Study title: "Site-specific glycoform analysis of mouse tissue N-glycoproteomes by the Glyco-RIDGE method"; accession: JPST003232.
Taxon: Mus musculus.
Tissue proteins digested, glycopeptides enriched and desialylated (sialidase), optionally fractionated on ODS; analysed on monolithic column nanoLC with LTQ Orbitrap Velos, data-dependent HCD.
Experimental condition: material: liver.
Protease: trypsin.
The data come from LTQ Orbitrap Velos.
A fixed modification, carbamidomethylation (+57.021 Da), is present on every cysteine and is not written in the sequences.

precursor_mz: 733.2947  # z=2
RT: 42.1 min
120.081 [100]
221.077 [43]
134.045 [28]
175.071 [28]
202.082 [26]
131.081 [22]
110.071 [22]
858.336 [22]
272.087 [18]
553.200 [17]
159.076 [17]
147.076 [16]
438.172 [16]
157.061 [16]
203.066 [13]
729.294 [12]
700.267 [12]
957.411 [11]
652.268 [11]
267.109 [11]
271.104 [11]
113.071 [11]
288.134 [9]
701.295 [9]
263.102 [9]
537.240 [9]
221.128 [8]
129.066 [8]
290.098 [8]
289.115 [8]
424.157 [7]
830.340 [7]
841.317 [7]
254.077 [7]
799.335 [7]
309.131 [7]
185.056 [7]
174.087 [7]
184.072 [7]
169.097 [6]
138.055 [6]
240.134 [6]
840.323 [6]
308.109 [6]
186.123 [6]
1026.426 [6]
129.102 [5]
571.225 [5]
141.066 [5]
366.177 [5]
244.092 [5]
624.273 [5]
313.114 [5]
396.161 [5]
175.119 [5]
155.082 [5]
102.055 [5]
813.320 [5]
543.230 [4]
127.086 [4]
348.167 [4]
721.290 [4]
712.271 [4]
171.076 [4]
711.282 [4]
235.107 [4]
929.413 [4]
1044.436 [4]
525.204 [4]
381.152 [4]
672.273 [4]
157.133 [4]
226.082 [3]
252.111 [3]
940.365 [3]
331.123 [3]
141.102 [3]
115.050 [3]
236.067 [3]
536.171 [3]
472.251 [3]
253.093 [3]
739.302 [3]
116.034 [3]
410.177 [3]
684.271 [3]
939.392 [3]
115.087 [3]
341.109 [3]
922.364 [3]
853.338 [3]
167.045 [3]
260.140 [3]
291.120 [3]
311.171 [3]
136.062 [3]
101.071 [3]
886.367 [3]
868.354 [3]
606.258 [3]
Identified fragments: 134.05: y1 +D | 221.08: y2 +S | 308.11: y3 +S | 159.08: b2 +GT | 729.29: b7 | 858.34: b8 +E | 957.41: b9 +V | 1044.44: b10 +S | 116.03: y1-H2O | 203.07: y2-H2O | 290.10: y3-H2O | 141.07: b2-H2O | 288.13: b3-H2O | 711.28: b7-H2O | 712.27: b7-NH3 | 840.32: b8-H2O | 841.32: b8-NH3 | 939.39: b9-H2O | 1026.43: b10-H2O | 571.23: b11-NH3 2+ | 131.08: a2 | 701.30: a7 | 830.34: a8 | 929.41: a9 | 147.08: int SS-CO | 157.06: int SS-H2O | 174.09: int SN-CO | 175.07: int SS | 184.07: int SN-H2O | 202.08: int SN | 235.11: int FD-CO | 252.11: int NH | 263.10: int FD | 267.11: int HE | 271.10: int SNS-H2O | 289.12: int SNS | 309.13: int GNH | 348.17: int HEV-H2O | 366.18: int HEV | 381.15: int NHE | 424.16: int DGNH | 438.17: int GNHE | 102.06: imm(E) | 110.07: imm(H) | 120.08: imm(F)
Putative IDs: {"GTFDGNHEVSNSSD": "99%"}
Formula: C58H84N18O27
Monoisotopic mass: 1464.5753 Da
Precursor mass error: -0.3 ppm
Bonds covered: 8 of 13
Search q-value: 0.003